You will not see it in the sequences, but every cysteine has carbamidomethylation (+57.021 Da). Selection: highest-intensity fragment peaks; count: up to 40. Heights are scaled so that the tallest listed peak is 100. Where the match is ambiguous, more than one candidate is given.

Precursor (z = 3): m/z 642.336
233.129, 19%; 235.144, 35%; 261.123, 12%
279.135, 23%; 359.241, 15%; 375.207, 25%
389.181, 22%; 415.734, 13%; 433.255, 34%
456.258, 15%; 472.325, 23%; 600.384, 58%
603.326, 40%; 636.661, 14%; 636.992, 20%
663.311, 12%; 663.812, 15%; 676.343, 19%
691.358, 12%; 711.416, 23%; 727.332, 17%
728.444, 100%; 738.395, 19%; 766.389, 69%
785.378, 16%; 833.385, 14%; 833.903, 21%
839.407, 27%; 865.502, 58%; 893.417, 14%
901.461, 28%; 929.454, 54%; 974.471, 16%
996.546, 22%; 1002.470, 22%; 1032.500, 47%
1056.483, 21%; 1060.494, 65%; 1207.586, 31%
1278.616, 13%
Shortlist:
#1 RGELFYYMHQQIIAR (firm, 99%)
Monoisotopic mass: 1923.9778 Da; Matched intensity: 67%; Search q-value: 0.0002; Order not fixed by the main ion series: R1-L4, I13-R15
Interpreted peaks: 728.444 = y6, 766.389 = b6, 1060.494 = b8, 600.384 = y5, 865.502 = y7, 929.454 = b7, 1032.500 = a8, 603.326 = b5, 433.255 = y7++, 901.461 = a7, 472.325 = y4, 711.416 = y6-NH3, 996.546 = y8, 636.992 = parent-NH3+++ iso1, 738.395 = a6, 727.332 = b11++, 456.258 = b4, 663.812 = b10++ iso1, 359.241 = y3, 636.661 = parent-NH3+++, 663.311 = b10++

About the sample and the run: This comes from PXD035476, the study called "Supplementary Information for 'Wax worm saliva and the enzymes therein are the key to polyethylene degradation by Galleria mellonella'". This sample is of Galleria mellonella origin. The study asks whether wax worm (Galleria mellonella larva) saliva and its enzymes oxidize and depolymerize polyethylene. Saliva proteins were profiled by shotgun proteomics, and fractions from size exclusion and ion exchange chromatography were analysed to narrow down candidate oxidases. Sample conditions: material: saliva; time: larva; medium: beeswax. Peptides were produced with trypsin as the protease. Acquired on Q Exactive HF.